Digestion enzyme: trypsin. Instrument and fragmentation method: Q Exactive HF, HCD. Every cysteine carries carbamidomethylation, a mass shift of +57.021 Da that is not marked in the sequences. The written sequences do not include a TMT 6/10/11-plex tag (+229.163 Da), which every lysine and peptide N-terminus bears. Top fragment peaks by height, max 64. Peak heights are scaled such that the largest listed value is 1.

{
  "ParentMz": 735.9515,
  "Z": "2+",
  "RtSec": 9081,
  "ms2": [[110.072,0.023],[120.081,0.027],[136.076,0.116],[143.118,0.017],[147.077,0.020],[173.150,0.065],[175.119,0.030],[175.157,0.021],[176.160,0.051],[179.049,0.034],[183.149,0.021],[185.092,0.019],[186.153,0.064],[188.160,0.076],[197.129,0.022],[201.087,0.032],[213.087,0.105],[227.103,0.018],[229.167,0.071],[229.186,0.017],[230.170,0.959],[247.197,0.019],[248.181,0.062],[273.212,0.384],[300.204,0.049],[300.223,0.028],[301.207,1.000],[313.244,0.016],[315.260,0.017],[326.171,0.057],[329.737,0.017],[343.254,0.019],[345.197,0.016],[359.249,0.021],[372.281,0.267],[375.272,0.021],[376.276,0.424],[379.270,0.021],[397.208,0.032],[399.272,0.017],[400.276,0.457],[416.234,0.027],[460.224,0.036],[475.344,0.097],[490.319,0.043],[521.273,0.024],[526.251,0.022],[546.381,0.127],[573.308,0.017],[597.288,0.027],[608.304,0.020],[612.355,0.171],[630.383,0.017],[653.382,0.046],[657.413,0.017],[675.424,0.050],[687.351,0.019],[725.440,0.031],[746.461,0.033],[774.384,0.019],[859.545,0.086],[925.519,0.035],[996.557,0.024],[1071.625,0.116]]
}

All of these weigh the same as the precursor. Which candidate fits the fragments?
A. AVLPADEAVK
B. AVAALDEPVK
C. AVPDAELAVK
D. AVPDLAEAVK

Answer: D

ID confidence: 99%
Peak annotations:
y1 +K 376.28
y2 +V 475.34
y3 +A 546.38
y4 +E 675.42
y5 +A 746.46
y6 +L 859.55
y8 +PD 1071.63
b1 +A 301.21
b2 +V 400.28
b4 +PD 612.36
b5 +L 725.44
b7 +AE 925.52
b8 +A 996.56
y1-NH3 359.25
y4-H2O 657.41
a1 273.21
a2 372.28
int. PD-CO 185.09
int. VP 197.13
int. AE 201.09
int. PD 213.09
int. PDL 326.17
int. PDLA 397.21
int. PDLAE 526.25
int. PDLAEA 597.29
intact tag 230.17